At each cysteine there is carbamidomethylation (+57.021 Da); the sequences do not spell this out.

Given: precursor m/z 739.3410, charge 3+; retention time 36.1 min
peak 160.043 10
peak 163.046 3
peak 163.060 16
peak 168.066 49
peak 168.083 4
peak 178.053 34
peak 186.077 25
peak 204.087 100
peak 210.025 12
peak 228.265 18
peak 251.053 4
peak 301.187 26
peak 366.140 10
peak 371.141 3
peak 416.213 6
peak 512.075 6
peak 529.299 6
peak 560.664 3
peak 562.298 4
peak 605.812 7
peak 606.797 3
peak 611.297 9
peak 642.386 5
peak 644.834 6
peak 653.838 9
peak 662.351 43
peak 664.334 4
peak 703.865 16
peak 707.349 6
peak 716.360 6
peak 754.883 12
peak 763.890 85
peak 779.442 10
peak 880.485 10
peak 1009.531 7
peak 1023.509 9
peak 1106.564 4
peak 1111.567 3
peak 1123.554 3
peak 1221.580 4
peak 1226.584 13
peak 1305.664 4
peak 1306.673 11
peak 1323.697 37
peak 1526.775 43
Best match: ISN[Glycan:HexNAc2Hex3]ETHIIDGPK
Probability: 90%
Modifications: an N-glycan of composition HexNAc2Hex3 on N3
Chemical formula: C91H150N18O45
Mass error: +0.4 ppm
Explained intensity: 69%
Backbone bonds with an ion: 9 of 11
Precursor neutral mass: 2215.001 Da
Order taken from the database: G10-K12
Fragment annotation: ox HexNAc 204.09; Y1^2+ 763.89; ox HexNAc-2H2O 168.07; Y1 1526.78; Y0^2+ 662.35; Y0 1323.70; y3 301.19; ox HexNAc-H2O 186.08; y7 779.44; y8 880.49; ox HexHexNAc 366.14; b9 1023.51; y11^2+ 605.81; y9 1009.53; y4 416.21; y5 529.30; y6 642.39; y10^2+ 562.30; y10-NH3 1106.56; y10 1123.55

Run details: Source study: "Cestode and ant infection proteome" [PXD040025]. Sampled organism(s): Temnothorax nylanderi. The study asks how the cestode Anomotaenia brevis changes its ant intermediate host Temnothorax nylanderi, which lives longer and changes behaviour and colour when infected. Haemolymph proteomes of infected ants and uninfected ants were compared to find parasite-secreted proteins and shifts in host proteins. Protease for the digest: trypsin. Spectra were acquired by HCD fragmentation; the instrument was Q Exactive HF.